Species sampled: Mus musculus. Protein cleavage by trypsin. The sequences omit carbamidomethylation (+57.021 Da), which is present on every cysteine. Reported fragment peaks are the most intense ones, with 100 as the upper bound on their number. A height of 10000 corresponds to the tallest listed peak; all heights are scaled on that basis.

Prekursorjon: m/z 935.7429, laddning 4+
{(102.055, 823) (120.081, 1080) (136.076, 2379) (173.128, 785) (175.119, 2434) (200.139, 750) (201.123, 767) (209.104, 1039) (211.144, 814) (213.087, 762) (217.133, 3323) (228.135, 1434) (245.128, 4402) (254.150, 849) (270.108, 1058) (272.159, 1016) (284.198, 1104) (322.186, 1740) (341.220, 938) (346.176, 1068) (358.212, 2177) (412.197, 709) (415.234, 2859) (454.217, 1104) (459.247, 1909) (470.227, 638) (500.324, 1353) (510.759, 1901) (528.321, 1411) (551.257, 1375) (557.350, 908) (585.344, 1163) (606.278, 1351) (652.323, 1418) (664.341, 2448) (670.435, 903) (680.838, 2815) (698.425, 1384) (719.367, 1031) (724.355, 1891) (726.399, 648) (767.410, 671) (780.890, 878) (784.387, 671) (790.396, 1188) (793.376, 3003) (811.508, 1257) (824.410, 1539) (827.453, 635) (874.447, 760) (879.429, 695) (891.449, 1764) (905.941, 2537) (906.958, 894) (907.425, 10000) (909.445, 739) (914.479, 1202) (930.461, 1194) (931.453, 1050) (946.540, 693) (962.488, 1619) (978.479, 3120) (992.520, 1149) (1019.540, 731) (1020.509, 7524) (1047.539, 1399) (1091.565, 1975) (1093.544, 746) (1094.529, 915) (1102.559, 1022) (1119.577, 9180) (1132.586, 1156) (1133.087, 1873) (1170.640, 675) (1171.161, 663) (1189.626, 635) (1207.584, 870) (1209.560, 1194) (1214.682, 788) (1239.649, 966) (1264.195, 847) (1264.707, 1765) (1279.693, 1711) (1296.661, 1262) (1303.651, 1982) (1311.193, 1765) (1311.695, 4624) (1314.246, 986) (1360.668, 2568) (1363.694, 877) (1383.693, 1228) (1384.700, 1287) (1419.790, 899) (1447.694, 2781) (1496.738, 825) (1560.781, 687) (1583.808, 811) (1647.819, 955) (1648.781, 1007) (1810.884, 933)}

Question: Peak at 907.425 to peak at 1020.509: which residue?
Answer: The residue matching the gap of 113.084 is leucine or isoleucine (L/I), residue mass 113.084.

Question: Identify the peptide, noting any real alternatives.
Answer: AHLNDLENIVPFLGIGLLYSLSGPDLSTALM(+15.99)HFR
Posterior probability: 0.99
Competing matches: -

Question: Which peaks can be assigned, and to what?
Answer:
102.06: imm. E
120.08: imm. F
136.08: imm. Y
173.13: int SL-28
175.12: y1
200.14: int LN-28
201.12: int SL
209.10: b2
213.09: int PD
217.13: int PF-28
228.14: int LN
245.13: int PF
270.11: int GPD
284.20: int LGI
322.19: b3
341.22: int LGIG
358.21: int PFL
415.23: int PFLG
454.22: b8^2+
459.25: y3
510.76: b9^2+
528.32: int PFLGI
551.26: b5
606.28: y4
652.32: y11^2+
664.34: b6
680.84: y12^2+
719.37: y5
724.36: y13^2+
726.40: y6-64
767.41: b14^2+
780.89: y14^2+
790.40: y6
793.38: b7
824.41: y15^2+
827.45: y7-64
879.43: a8
891.45: y7
905.94: y16^2+
907.43: b8
914.48: y8-64
962.49: y17^2+
978.48: y8
992.52: a9
1020.51: b9
1047.54: y19^2+
1091.57: y9
1102.56: b10-17
1119.58: b10
1132.59: y21^2+
1133.09: y21^2+ 13C
1239.65: y11-64
1296.66: y12-64
1303.65: y11
1311.19: y24^2+
1311.70: y24^2+ 13C
1360.67: y12
1363.69: b12
1383.69: y13-64
1384.70: y13-64 13C
1447.69: y13
1560.78: y14
1583.81: y15-64
1647.82: y15
1810.88: y16

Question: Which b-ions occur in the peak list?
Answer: b2, b3, b5, b6, b7, b8, b9, b10, b12 and b14.

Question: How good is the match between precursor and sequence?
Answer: Calculated m/z 935.7434 implies an error of -0.5 ppm.

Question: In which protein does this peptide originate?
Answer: Microsomal glutathione S-transferase 1 (Mgst1, Q91VS7), residues 75 to 108.

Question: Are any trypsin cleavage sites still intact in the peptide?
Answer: It has none.